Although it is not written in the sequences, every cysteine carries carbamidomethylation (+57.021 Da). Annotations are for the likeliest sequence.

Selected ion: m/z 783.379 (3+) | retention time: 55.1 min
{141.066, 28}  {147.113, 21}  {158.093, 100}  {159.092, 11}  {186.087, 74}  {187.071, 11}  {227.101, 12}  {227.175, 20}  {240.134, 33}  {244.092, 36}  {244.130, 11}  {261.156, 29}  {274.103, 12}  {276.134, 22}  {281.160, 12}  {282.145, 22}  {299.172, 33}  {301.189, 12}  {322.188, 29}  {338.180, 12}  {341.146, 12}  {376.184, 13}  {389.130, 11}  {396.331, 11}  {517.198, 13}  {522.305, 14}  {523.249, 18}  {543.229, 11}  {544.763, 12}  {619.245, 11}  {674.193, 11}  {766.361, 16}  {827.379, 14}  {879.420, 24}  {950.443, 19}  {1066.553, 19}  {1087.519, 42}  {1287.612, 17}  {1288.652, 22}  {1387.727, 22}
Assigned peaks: [(147.113, "y1 +K"), (261.156, "y2 +N"), (376.184, "y3 +D"), (523.249, "y4 +F"), (879.420, "y7 +LNE"), (1087.519, "y9 +HA"), (186.087, "b2 +NA"), (299.172, "b3 +I"), (244.130, "y2-NH3"), (281.160, "b3-H2O"), (282.145, "b3-NH3"), (158.093, "a2"), (187.071, "internal GE"), (244.092, "internal DQ"), (274.103, "internal SGE"), (276.134, "internal QF"), (322.188, "internal HAL"), (338.180, "internal TVH"), (389.130, "internal SGED")]
Assignment: NAISGEDQFVTVHALNEFDNK, 99%
Monoisotopic mass: 2347.1081 Da | Intensity explained: 61% | Bond coverage: 8 of 20 | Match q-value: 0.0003 | From protein: Eukaryotic translation initiation factor 3 subunit D (MMYC01_209418, A0A175VVV0) | Taxon: Madurella mycetomatis | Stretches of unproven order: N1-A2, S4-V12, H13-A14, L15-E17

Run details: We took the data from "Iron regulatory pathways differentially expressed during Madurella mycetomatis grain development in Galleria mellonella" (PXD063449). Species: Madurella mycetomatis. Digestion was done with trypsin. Spectra were recorded on Q Exactive using HCD fragmentation.